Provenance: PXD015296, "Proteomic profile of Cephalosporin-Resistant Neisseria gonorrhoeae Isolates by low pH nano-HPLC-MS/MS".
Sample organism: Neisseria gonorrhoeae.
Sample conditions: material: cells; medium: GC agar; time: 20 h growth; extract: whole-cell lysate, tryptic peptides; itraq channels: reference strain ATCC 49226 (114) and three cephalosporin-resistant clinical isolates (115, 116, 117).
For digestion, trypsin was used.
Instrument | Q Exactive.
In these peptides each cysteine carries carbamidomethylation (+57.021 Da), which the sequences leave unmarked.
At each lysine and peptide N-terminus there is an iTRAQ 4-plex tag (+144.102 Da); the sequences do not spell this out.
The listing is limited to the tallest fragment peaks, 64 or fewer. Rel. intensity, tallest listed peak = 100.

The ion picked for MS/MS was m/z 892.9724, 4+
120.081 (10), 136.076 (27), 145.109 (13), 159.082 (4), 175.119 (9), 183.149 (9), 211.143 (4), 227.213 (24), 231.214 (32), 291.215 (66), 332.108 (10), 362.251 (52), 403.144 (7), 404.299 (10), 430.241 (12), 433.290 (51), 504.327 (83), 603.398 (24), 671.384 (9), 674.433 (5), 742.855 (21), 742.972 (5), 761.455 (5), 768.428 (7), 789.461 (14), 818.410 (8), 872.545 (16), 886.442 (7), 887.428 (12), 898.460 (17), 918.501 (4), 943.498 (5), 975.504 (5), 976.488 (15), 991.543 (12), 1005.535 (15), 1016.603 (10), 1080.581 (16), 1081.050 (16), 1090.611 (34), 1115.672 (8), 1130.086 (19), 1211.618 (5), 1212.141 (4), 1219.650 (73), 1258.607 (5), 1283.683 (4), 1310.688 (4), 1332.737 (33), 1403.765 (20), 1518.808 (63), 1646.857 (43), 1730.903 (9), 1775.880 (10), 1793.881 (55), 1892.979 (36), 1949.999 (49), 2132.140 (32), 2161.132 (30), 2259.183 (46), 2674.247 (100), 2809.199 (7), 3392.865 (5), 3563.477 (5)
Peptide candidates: {"RAVQGTSFVELADQM(+15.99)VGPLVYAASEDAVAAAK": "very strong"}
PTMs: oxidation on M15; Formula: C151[13C]6H254N40[15N]2O50S; Error: +3.3 ppm; Share of listed intensity explained: 67%; Cleavages seen: 22 of 31; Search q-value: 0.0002; Organism: Neisseria gonorrhoeae
Fragment assignments: 120.081 immonium F; 136.076 immonium Y; 145.109 tag ion; 183.149 int(PL-CO); 211.143 int(PL); 291.215 y1; 332.108 int(SED); 362.251 y2; 403.144 int(ASED); 433.290 y3; 504.327 y4; 603.398 y5; 674.433 y6; 789.461 y7; 918.501 y8; 975.504 b17++; 991.543 b8; 1005.535 y9; 1080.581 b19++; 1090.611 b9; 1130.086 b20++; 1211.618 b21++; 1219.650 b10; 1310.688 y12; 1332.737 b11; 1403.765 b12; 1518.808 b13; 1646.857 b14; 1775.880 b15-H2O; 1793.881 b15; 1892.979 b16; 1949.999 b17; 2259.183 b20